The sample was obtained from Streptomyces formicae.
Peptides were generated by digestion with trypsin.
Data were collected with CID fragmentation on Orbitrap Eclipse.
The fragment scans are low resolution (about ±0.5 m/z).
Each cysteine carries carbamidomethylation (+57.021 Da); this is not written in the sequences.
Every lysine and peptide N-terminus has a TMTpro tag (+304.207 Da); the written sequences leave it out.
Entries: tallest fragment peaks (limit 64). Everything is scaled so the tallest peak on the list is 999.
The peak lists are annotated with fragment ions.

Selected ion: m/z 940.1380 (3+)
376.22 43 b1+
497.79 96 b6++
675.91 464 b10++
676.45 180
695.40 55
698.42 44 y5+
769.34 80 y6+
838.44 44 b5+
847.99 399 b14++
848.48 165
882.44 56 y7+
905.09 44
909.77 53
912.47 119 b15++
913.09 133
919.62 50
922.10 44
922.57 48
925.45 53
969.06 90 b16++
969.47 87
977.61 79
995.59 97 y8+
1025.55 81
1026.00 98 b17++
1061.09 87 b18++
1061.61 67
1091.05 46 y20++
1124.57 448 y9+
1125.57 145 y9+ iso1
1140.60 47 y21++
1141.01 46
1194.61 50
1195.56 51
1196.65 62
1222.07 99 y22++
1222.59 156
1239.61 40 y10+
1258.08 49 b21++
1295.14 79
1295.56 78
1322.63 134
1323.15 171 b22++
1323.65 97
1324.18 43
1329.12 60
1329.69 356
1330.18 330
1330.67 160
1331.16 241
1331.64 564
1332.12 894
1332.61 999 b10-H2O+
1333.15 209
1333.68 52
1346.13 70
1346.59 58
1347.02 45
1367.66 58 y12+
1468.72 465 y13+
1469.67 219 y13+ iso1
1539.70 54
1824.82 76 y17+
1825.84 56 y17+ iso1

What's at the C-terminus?
Arginine, i.e. R.

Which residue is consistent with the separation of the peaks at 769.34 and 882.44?
Gap of 113.10 observed, consistent with residue mass 113.08 for leucine or isoleucine (L/I).

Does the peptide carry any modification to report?
No, none.

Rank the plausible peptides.
1) AYVSLRPGSDTGADELIAYCAER (very high, 99%)

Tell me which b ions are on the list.
b1, b5, b6, b10, b14, b15, b16, b17, b18, b21 and b22.

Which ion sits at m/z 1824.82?
m/z 1824.82 = y17+; the last 17 residues (PGSDTGADELIAYCAER), charge 1+.

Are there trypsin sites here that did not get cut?
Count: 0.

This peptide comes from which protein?
Long-chain-fatty-acid--CoA ligase (KY5_1551c, A0A291Q4E0), residues 498 to 520.